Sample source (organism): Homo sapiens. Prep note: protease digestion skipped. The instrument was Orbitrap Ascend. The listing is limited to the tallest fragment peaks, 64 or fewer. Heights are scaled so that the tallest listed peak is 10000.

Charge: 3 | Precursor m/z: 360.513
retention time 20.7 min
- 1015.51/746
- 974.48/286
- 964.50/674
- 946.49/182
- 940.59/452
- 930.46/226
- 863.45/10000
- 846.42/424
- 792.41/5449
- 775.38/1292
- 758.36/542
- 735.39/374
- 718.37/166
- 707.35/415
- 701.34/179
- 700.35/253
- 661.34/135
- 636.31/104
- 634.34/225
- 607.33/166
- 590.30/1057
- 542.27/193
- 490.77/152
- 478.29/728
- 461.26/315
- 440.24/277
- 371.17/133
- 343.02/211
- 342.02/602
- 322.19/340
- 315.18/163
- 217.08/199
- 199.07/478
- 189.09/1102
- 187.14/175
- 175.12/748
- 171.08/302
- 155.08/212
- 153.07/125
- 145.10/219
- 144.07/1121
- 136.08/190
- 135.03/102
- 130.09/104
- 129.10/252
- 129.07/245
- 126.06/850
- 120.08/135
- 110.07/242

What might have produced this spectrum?
DTAGQERFR
Assignment confidence: 0.99

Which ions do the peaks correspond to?
immonium F 120.08 | int. AG 129.07 | y1 175.12 | a2 189.09 | b2-H2O 199.07 | b2 217.08 | y2 322.19 | y3-NH3 461.26 | y3 478.29 | y4-NH3 590.30 | y4 607.33 | y5-NH3 718.37 | y5 735.39 | y6-NH3 775.38 | y6 792.41 | y7-NH3 846.42 | y7 863.45 | y8-H2O 946.49 | y8 964.50